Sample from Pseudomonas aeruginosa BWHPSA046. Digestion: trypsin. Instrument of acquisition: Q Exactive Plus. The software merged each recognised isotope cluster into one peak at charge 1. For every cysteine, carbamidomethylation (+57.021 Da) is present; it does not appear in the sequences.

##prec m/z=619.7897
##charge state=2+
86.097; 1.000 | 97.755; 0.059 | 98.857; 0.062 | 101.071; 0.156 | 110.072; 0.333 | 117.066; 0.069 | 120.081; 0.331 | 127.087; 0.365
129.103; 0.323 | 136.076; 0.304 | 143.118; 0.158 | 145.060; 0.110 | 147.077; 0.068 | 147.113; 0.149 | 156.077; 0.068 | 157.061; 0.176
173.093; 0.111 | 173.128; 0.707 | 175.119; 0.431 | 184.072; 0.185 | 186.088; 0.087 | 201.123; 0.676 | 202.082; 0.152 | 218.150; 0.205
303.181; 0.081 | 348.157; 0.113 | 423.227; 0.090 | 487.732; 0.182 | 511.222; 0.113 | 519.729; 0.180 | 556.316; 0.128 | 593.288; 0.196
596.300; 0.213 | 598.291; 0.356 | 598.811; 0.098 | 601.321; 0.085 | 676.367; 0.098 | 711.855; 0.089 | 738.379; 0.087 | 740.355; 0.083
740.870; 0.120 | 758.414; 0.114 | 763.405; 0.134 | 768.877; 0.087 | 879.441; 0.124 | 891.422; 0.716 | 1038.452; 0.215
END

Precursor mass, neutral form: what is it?
The calculation (m/z − 1.00728) × 2 returns 1237.565 Da.

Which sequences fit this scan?
TVM[+15.9949]PSNPYDAK 0.99

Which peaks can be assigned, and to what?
{"y1-H2O": 129.103, "Y immonium": 136.076, "y1": 147.113, "a2": 173.128, "b2": 201.123, "y2": 218.150, "b3": 348.157, "y9-CH4SO++": 487.732, "y9-NH3++": 511.222, "y9++": 519.729, "y5": 593.288, "y8": 891.422, "y9": 1038.452}

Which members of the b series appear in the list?
b2 and b3.

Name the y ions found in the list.
y1, y2, y5, y8 and y9.

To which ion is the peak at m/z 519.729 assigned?
m/z 519.729: y9++, the last 9 residues (MPSNPYDAK), charge 2+.

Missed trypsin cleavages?
No site was missed.